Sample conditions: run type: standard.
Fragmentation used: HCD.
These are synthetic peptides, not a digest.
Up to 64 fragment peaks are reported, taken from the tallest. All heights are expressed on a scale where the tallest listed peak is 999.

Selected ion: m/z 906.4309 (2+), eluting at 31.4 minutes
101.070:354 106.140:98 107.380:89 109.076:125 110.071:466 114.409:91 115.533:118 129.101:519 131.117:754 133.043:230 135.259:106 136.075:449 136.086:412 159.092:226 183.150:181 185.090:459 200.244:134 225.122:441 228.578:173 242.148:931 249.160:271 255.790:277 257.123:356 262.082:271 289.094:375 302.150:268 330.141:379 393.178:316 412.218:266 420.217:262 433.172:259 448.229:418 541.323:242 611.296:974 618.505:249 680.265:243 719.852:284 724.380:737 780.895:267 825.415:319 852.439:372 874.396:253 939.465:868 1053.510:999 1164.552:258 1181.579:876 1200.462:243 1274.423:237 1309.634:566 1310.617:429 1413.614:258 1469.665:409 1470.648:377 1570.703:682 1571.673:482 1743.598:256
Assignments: imm. Q = 101.070; imm. C(cam) = 133.043; imm. Y = 136.075; b2-NH3 = 225.122; b2 = 242.148; int. QQ = 257.123; int. C[+57.0215]Q = 289.094; int. QNS = 330.141; y4 = 448.229; y5 = 611.296; y6 = 724.380; y7 = 852.439; y8 = 939.465; y9 = 1053.510; y10-NH3 = 1164.552; y10 = 1181.579; y11 = 1309.634; y12 = 1469.665; y13 = 1570.703
Call: LQTC[+57.0215]QQNSQIYRAMA
How sure: 0.99
Other contenders: none found
Mods: carbamidomethylation on C4
Formula: C74H122N24O25S2
Explained intensity: 51%
Bonds covered: 10 of 14
Precursor neutral mass: 1810.847 Da
Order taken from the database: L1-Q2, R12-A15